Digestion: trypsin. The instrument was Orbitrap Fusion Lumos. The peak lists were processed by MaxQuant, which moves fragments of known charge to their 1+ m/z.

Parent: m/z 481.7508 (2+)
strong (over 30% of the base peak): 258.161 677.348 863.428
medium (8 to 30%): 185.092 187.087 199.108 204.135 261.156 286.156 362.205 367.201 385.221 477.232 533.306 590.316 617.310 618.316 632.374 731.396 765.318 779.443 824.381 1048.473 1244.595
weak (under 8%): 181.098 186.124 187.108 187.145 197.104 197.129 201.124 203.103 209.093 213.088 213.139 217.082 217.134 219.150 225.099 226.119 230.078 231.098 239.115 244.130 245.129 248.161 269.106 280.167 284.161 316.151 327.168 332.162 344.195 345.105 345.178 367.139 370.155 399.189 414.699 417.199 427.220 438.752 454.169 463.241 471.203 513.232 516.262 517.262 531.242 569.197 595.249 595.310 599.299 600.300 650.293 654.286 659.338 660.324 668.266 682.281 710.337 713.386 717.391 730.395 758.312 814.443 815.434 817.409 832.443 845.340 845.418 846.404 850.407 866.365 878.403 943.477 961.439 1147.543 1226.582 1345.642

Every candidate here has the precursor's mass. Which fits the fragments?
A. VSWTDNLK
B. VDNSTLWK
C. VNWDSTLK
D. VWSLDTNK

D: VWSLDTNK.

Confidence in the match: firm, 99%
Interpreted peaks:
- 244.130: y2-NH3+
- 258.161: a2+
- 261.156: y2+
- 286.156: b2+
- 316.151: internal SLD
- 344.195: y3-H2O+
- 345.178: y3-NH3+
- 362.205: y3+
- 417.199: internal SLDT
- 477.232: y4+
- 590.316: y5+
- 659.338: y6-H2O+
- 660.324: y6-NH3+
- 677.348: y6+
- 845.418: y7-H2O+
- 846.404: y7-NH3+
- 863.428: y7+